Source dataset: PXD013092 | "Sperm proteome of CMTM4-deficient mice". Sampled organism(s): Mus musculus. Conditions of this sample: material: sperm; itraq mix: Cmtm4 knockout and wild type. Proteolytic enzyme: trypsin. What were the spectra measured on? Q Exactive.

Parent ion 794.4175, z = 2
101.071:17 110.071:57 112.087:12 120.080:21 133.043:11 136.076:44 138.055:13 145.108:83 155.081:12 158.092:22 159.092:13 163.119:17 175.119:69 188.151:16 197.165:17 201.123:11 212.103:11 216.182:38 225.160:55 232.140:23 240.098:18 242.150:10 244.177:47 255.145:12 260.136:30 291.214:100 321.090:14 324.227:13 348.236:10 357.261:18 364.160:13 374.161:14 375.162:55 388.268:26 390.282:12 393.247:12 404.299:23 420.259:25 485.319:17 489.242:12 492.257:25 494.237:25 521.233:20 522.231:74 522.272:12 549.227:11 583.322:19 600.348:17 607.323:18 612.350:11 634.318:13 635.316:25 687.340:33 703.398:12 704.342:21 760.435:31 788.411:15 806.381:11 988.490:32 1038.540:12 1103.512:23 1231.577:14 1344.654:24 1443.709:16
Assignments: 175.119 = y1 +R | 232.140 = y2 +G | 489.242 = y5 +GAE | 687.340 = y7 +PT | 988.490 = y10 +MGL | 1103.512 = y11 +D | 1231.577 = y12 +Q | 1344.654 = y13 +L | 244.177 = b1 +[iTRAQ4plex]-V | 357.261 = b2 +L | 485.319 = b3 +Q | 600.348 = b4 +D | 788.411 = b6 +MG | 158.092 = y1-NH3 | 583.322 = b4-NH3 | 216.182 = a1 | 101.071 = immonium Q | 112.087 = immonium R-NH3 | 145.108 = tag ion
Sequence: [iTRAQ4plex]-VLQDMGLPTGAEGR
Confidence: very high
Modified residues: an iTRAQ 4-plex tag on the N-terminus
Explained intensity: 34%
Backbone bonds with an ion: 9 of 13
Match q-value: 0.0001
Source protein: Interleukin enhancer-binding factor 3 (Ilf3, Q9Z1X4)
Observed mass: 1586.820 Da